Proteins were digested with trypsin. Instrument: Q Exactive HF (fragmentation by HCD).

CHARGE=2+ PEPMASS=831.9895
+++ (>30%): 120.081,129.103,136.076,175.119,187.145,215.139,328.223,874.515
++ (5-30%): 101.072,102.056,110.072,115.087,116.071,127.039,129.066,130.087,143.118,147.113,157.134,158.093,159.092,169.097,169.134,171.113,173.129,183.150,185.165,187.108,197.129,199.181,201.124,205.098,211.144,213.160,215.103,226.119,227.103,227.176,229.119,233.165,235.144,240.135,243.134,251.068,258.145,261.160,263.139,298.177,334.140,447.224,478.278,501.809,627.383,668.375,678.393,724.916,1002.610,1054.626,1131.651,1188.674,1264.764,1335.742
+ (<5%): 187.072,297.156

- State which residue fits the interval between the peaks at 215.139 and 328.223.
  The interval measures 113.084 and matches leucine or isoleucine (L/I), residue mass 113.084.

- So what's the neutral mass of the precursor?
  It comes to 1661.964 Da, via (m/z − 1.00728) × 2.

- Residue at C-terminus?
  Arginine, symbol R.

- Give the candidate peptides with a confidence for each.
  TLLFGEKPVTVFGVR (very high)

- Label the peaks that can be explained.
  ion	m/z
imm(E)	102.056
imm(F)	120.081
y1-NH3	158.093
internal VT-CO	173.129
y1	175.119
internal GE	187.072
a2	187.145
b2-H2O	197.129
internal LL-CO	199.181
internal VT	201.124
internal FG	205.098
b2	215.139
internal LL	227.176
internal LF-CO	233.165
internal EK-H2O	240.135
internal EK	258.145
internal LF	261.160
internal PVT	298.177
b3	328.223
internal FGE	334.140
internal LFGE	447.224
y4	478.278
y9++	501.809
y12++	668.375
y6	678.393
y13++	724.916
y8	874.515
y9	1002.610
y10	1131.651
y11	1188.674
y12	1335.742

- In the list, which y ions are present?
  y1, y4, y6, y8, y9, y10, y11, y12 and y13.

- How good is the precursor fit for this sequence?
  Error +8.4 ppm vs. calculated m/z 831.9825.

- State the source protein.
  Glyceraldehyde-3-phosphate dehydrogenase 1, cytosolic (GAPC, P26517, Hordeum vulgare), residues 68 to 82; it is shared, with other genes numbering 3.

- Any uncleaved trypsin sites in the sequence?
  No site was missed.